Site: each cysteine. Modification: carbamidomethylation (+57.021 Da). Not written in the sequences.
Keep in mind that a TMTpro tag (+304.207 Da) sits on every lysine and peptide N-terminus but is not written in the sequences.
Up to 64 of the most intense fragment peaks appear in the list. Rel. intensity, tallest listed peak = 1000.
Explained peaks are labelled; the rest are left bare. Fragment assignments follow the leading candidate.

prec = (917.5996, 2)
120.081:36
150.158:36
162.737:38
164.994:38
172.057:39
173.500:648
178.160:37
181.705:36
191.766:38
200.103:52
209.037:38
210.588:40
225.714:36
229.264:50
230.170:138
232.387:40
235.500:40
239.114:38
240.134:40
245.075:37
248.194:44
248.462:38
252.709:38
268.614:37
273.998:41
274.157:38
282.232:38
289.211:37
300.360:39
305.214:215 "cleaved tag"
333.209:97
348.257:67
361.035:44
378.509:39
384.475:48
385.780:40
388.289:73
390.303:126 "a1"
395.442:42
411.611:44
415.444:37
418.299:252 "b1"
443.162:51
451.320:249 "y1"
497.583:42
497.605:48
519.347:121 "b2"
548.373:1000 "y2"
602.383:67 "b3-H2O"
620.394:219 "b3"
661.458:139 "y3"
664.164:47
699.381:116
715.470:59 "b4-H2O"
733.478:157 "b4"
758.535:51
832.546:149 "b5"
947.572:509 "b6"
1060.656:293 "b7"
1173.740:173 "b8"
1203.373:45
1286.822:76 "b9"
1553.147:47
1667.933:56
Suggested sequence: LTTLVDLLLPK, 99%
Intensity explained: 57%; Bond coverage: 10 of 10; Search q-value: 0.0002

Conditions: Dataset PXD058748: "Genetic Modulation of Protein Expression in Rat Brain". Organism of origin: Rattus norvegicus. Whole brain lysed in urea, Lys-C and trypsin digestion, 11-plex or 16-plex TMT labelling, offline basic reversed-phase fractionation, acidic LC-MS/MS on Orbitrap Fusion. Sample details: material: whole brain. The digestion used trypsin. The instrument was Orbitrap Fusion, and the fragmentation method was HCD.